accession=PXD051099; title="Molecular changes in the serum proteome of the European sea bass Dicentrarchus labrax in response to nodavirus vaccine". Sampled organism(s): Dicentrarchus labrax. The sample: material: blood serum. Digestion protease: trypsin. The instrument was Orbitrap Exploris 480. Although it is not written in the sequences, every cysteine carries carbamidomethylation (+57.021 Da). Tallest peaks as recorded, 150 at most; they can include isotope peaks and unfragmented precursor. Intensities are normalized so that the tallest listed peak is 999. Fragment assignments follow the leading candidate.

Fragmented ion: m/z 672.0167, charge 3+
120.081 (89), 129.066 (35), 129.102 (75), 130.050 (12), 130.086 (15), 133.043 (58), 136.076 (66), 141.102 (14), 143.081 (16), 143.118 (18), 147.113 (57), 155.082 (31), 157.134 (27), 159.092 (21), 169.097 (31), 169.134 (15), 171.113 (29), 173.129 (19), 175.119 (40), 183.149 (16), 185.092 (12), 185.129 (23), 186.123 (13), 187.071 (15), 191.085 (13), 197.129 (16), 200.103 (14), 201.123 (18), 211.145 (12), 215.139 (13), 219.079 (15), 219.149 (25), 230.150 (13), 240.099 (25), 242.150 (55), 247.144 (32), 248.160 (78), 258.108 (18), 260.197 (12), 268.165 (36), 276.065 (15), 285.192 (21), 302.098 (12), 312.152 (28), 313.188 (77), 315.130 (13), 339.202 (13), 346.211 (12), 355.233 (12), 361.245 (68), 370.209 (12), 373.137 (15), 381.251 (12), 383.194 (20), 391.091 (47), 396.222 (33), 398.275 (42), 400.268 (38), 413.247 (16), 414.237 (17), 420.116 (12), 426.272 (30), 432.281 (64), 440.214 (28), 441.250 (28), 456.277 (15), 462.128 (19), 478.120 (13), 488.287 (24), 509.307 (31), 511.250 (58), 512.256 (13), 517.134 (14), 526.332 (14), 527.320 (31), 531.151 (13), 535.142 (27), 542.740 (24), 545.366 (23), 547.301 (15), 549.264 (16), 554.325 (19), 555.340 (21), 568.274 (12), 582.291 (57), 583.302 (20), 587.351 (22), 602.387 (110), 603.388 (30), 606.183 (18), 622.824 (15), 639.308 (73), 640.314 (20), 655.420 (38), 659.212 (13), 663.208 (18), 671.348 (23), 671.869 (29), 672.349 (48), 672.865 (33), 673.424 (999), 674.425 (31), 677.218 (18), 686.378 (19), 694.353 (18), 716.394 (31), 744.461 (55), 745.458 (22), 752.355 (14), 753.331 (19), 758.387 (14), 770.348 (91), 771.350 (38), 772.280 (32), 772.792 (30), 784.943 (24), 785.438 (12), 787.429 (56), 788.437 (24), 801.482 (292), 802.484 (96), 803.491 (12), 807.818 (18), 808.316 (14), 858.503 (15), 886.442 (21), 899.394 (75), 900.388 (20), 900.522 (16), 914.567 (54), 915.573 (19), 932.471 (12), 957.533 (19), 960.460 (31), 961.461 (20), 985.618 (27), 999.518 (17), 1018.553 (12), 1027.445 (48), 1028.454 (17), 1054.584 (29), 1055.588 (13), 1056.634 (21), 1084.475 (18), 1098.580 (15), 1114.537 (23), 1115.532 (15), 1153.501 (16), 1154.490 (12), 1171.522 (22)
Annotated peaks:
175.119: y1
488.287: y4
587.351: y5
716.394: y6
787.429: y7
900.522: y8
957.533: y9
1054.584: y10
456.277: b3
555.340: b4
686.378: b5
960.460: b7
1114.537: b9
549.264: b9-NH3++
133.043: imm C(cam)
159.092: imm W
788.437: y7 isotope
961.461: b7 isotope
1055.588: y10 isotope
1115.532: b9 isotope
Putative peptide: RWLVMCNPGLAEVIAER (good)
Formula: C88H144N26O24S2 | Precursor error: -0.3 ppm | Explained intensity: 10% | Bond coverage: 11 of 16 | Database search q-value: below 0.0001